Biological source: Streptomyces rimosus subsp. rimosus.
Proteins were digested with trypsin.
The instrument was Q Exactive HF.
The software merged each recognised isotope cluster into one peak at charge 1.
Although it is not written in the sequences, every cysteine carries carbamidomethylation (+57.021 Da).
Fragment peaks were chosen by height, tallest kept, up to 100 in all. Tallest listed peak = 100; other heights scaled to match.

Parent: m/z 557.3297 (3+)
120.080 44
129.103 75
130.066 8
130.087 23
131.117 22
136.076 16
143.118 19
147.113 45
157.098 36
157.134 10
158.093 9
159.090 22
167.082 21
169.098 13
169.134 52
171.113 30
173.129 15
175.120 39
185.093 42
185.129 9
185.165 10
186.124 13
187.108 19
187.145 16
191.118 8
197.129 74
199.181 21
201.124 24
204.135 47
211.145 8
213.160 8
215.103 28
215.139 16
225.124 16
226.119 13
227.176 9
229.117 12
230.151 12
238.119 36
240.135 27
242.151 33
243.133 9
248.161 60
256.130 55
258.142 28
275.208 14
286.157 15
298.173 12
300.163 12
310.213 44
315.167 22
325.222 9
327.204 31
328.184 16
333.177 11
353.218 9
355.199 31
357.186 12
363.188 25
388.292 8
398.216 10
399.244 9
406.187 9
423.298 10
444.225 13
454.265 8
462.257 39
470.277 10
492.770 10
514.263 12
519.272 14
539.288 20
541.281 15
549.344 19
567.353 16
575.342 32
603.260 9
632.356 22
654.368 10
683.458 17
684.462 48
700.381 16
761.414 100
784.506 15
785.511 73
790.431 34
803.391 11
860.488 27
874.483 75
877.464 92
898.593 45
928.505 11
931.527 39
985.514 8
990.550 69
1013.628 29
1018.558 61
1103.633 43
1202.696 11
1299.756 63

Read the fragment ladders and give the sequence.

A precursor at m/z 557.3297 with charge 3+ means a neutral mass of 1668.967 Da.

Beginning at water plus a proton (19.018), read the y ions from the C-terminus:
y1 147.113: +128.095 = K
y2 275.208: +128.095 = K
y3 388.292: +113.084 = L/I
y(n) 790.431: +402.139 = an unresolved gap
y(n) 877.464: +87.033 = S
y(n) 990.550: +113.086 = L/I
y(n) 1103.633: +113.083 = L/I
y(n) 1202.696: +99.063 = V
y(n) 1299.756: +97.060 = P
From the final y ion to the full peptide (MH+): 370.22 = an unresolved gap

b ladder, starting at 1.007 for a proton, read from the N-terminus:
b2 171.113: +170.106 = tentatively A + V, or G + L/I, order unknown
b3 258.142: +87.029 = S
b(n) 567.353: +309.211 = an unresolved gap

b 258.142 plus y 1299.756 differs from the neutral mass plus two protons by 113.08 = L/I

From these steps alone: [gap 170.106]SLPVLLS[gap 402.139]LKK. Mass does not tell L from I, so L stands for either.

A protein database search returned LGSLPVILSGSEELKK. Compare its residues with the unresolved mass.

Gap 170.106 -> LG (170.106)
Gap 402.139 -> GSEE (402.139)
Total: 1668.966 Da calculated, 1668.967 Da from the precursor.

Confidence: firm
Fragment matches: {"129.103": "y1-H2O", "130.087": "y1-NH3", "143.118": "a2", "147.113": "y1", "171.113": "b2", "230.151": "a3", "240.135": "b3-H2O", "258.142": "b3", "275.208": "y2", "310.213": "internal-LPV", "353.218": "b4-H2O", "355.199": "internal-GSLP", "388.292": "y3", "423.298": "internal-LPVI", "549.344": "b6-H2O", "567.353": "b6", "790.431": "y7", "877.464": "y8", "990.550": "y9", "1103.633": "y10", "1202.696": "y11", "1299.756": "y12"}